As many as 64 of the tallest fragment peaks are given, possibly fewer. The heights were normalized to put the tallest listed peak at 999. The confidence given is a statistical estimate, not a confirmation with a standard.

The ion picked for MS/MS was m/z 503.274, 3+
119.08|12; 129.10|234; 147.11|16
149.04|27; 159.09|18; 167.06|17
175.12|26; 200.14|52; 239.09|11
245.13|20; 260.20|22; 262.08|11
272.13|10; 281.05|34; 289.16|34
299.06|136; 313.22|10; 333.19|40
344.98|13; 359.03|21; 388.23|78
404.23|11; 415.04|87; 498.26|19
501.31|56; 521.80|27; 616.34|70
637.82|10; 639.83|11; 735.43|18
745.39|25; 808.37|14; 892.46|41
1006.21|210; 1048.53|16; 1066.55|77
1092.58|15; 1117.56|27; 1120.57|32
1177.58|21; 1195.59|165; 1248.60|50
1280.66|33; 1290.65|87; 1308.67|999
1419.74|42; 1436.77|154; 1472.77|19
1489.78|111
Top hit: AKLESLVEDLVNR, carrying a sodium ion in place of a proton (+21.982 Da) at an undetermined site
Estimated confidence: probable
Explained peaks:
1308.67  y11
1195.59  y10
1436.77  y12
388.23  y3
616.34  y5
501.31  y4
200.14  b2
1419.74  y12-NH3
289.16  y2
175.12  y1
745.39  y6
1177.58  y10-H2O
272.13  y2-NH3
313.22  b3

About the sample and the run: Proteins were proteolysed with trypsin. Measured on Orbitrap Fusion Lumos. Where isotope peaks gave a fragment's charge, it was converted to its singly charged m/z.